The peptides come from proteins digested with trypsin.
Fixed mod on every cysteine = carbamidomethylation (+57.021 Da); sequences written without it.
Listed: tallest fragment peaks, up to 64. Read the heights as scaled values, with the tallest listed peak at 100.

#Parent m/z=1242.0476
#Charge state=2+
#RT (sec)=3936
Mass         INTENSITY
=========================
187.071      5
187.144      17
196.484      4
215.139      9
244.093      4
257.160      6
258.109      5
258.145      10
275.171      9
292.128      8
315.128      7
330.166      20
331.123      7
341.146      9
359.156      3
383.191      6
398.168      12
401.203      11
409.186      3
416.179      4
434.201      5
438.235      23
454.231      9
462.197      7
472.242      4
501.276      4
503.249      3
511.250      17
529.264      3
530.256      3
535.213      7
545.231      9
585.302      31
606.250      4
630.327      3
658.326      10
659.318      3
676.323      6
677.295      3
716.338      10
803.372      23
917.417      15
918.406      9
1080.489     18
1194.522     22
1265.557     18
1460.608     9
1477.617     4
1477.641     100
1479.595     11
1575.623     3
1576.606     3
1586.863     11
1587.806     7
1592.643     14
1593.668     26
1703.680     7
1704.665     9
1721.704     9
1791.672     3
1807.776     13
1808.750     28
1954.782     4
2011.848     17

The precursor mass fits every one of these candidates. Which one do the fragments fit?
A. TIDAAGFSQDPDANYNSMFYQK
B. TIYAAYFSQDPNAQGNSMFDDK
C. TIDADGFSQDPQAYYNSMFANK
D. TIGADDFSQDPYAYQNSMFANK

Option A. Matched b and y ions per candidate: 18 for A, 1 for B, 3 for C and 1 for D.

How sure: very strong
Peak assignments:
1477.641: y12
585.302: y4
438.235: y3
803.372: y6
1194.522: y9
330.166: b3
1265.557: y10
1080.489: y8
2011.848: y17
187.144: a2
511.250: b6-H2O
917.417: y7
1807.776: y15
398.168: int(PDAN)
401.203: b4
716.338: y5
258.145: y2-NH3
658.326: b7-H2O
454.231: b5-H2O
275.171: y2
341.146: int(QDP)
215.139: b2
1460.608: y12-NH3
292.128: int(YQ)
1703.680: y14-NH3
331.123: int(SQD)
315.128: int(DAAG)
383.191: b4-H2O
257.160: y2-H2O
676.323: b7
187.071: int(DA)
258.109: int(DAA)
472.242: b5
244.093: int(QD)
1575.623: y13-NH3
529.264: b6